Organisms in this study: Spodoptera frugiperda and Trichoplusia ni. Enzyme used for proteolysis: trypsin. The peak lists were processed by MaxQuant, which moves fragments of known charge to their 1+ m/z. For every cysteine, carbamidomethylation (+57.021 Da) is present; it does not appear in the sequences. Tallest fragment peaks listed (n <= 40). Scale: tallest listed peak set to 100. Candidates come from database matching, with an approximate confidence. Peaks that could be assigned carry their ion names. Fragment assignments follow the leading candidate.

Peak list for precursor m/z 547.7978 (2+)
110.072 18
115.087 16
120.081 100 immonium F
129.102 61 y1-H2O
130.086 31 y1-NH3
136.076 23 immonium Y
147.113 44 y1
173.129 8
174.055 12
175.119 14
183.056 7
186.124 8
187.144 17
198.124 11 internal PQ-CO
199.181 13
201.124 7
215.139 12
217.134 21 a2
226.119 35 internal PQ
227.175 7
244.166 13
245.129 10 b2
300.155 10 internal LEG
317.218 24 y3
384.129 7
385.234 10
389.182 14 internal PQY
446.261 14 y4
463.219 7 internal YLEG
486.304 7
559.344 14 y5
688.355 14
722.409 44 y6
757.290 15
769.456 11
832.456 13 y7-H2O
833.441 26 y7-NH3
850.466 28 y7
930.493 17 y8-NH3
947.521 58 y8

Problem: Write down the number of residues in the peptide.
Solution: Residue count: 9.

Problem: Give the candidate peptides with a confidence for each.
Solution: FPQYLEGIK
Probability correct: 0.99

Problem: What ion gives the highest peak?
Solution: m/z 120.081 corresponds to immonium F, i.e. the immonium ion of phenylalanine.

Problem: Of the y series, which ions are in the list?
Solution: y1, y3, y4, y5, y6, y7 and y8.

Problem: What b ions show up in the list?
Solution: b2.

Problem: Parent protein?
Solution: Adenosylhomocysteinase (LOC118273496, A0A2H1VCY7, Spodoptera frugiperda), residues 142 to 150.